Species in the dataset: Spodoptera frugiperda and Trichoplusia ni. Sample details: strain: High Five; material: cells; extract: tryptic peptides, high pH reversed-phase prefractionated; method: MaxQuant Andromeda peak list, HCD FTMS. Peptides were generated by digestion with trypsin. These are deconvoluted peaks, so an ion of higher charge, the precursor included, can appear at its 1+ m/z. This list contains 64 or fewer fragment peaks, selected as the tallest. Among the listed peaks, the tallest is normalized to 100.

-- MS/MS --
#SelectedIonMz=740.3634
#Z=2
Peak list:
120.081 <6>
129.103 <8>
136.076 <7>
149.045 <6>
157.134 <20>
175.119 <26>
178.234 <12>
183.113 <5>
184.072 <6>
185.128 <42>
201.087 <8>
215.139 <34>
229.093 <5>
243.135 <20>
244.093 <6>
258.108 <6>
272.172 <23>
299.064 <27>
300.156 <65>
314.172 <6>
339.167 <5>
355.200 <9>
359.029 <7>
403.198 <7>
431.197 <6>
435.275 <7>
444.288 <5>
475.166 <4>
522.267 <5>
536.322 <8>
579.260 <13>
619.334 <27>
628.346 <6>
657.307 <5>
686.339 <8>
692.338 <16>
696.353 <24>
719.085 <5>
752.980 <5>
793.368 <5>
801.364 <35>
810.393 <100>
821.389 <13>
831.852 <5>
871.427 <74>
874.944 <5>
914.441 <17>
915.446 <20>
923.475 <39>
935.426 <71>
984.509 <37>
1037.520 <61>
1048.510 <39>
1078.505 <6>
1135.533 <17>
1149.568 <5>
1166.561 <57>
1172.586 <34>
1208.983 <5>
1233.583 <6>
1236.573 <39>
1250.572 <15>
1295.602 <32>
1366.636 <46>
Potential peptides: {"IAEENLNC(+57.02)TFLR": 0.99}
Elemental formula: C63H102N18O21S | Precursor error: -4.4 ppm | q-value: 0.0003 | Observed mass: 1478.712 Da | Order not shown by the fragments: F10-L11
Labelled peaks: 175.119 (y1+ +R), 435.275 (y3+ +FL), 536.322 (y4+ +T), 696.353 (y5+ +C(+57.02)), 810.393 (y6+ +N), 923.475 (y7+ +L), 1037.520 (y8+ +N), 1166.561 (y9+ +E), 1295.602 (y10+ +E), 1366.636 (y11+ +A), 185.128 (b2+ +IA), 314.172 (b3+ +E), 793.368 (y6-NH3+), 157.134 (a2+), 120.081 (F immonium)